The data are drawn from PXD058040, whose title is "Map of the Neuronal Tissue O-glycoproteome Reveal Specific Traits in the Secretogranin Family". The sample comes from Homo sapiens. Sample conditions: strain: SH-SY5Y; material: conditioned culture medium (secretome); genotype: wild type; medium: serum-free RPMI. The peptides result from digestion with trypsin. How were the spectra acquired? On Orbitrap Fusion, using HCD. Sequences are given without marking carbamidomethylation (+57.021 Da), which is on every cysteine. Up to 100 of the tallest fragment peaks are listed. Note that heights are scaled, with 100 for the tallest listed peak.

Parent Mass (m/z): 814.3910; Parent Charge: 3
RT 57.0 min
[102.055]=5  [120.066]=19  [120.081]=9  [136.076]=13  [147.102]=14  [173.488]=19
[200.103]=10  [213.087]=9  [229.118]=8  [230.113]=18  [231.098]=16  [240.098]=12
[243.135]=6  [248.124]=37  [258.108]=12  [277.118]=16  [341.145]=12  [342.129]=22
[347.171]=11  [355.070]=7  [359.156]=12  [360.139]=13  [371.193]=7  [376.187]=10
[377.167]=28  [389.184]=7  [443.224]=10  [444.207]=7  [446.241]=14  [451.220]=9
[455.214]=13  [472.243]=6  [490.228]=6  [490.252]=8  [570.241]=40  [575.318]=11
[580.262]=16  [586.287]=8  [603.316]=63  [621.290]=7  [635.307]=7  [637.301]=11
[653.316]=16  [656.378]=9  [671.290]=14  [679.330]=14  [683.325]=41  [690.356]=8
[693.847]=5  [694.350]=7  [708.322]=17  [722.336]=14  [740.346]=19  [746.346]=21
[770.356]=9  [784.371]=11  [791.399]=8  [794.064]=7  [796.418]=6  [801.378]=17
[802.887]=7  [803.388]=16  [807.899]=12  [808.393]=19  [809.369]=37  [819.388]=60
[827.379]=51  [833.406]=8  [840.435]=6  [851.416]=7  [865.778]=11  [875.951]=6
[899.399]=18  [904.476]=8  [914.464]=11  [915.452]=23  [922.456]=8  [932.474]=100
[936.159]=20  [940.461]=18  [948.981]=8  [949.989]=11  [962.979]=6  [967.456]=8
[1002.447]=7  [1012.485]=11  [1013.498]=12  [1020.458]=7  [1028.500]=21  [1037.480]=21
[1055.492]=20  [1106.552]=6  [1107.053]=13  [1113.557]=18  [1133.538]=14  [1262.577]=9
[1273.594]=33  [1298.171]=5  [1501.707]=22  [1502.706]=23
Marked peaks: [(120.066, "y(1)"), (248.124, "y(2)"), (377.167, "y(3)"), (490.252, "y(4)"), (653.316, "y(5)"), (740.346, "y(6)"), (827.379, "y(7)"), (940.461, "y(8)"), (1055.492, "y(9)"), (277.118, "b(2)"), (376.187, "b(3)"), (490.228, "b(4)"), (603.316, "b(5)"), (819.388, "b(7)"), (932.474, "b(8)"), (1273.594, "b(11)"), (1501.707, "b(13)"), (102.055, "y(1)-H2O"), (230.113, "y(2)-H2O"), (231.098, "y(2)-NH3"), (359.156, "y(3)-H2O"), (360.139, "y(3)-NH3"), (472.243, "y(4)-H2O"), (635.307, "y(5)-H2O"), (722.336, "y(6)-H2O"), (809.369, "y(7)-H2O"), (922.456, "y(8)-H2O"), (1037.480, "y(9)-H2O"), (586.287, "b(5)-NH3"), (801.378, "b(7)-H2O"), (914.464, "b(8)-H2O"), (915.452, "b(8)-NH3"), (575.318, "a(5)"), (791.399, "a(7)"), (904.476, "a(8)"), (808.393, "p-H2O(3+)"), (213.087, "int PD"), (229.118, "int EV"), (240.098, "int EQ-H2O"), (243.135, "int EL"), (258.108, "int EQ"), (342.129, "int PDE"), (371.193, "int IEQ"), (444.207, "int NISE"), (451.220, "int ISSY"), (455.214, "int ELPD"), (570.241, "int PDEID"), (683.325, "int PDEIDI"), (120.081, "Imm-F"), (136.076, "Imm-Y"), (1502.706, "b(13) M+1")]
Candidate: FEVNISELPDEIDISSYIEQT - 99%
Mods: none | Calculated monoisotopic mass: 2440.1533 Da | Precursor error: -0.9 ppm | Matched intensity: 65% | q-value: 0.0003 | Protein: Spliceosome RNA helicase DDX39B (DDX39B, Q13838) | Residues: 407-427 | Neutral mass: 2440.151 Da | Termini: one end was not made by the enzyme